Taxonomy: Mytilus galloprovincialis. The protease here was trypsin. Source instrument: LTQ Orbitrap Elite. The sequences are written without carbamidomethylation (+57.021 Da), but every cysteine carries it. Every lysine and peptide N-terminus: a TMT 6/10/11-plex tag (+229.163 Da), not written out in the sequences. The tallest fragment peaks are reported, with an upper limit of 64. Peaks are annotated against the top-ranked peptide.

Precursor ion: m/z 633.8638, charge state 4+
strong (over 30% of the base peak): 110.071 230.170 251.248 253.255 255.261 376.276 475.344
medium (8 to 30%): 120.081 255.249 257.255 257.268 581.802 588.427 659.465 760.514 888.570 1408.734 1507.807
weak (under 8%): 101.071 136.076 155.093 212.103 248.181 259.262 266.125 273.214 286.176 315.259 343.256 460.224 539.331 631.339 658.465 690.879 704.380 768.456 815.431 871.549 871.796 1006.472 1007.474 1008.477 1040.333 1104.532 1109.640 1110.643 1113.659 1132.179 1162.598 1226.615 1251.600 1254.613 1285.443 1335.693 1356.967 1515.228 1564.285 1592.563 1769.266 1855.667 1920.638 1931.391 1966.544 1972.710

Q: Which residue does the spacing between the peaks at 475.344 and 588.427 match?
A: Observed 113.083, residue mass 113.084, matched to leucine or isoleucine (L/I).

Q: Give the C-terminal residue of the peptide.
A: K = lysine.

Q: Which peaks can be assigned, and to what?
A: y1 at 376.276 | y2 at 475.344 | y3 at 588.427 | y4 at 659.465 | y5 at 760.514 | y6 at 888.570 | b2 at 460.224 | b6 at 1162.598 | b6^2 at 581.802 | b7^2 at 631.339 | b8 at 1408.734 | b9 at 1507.807 | y6-NH3 at 871.549 | internal HQ at 266.125 | internal TAI at 286.176 | imm Q at 101.071 | imm H at 110.071 | imm F at 120.081 | intact tag at 230.170

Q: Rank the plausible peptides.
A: DDTKEDVFVHQTAIVK
Chance of being right: 99%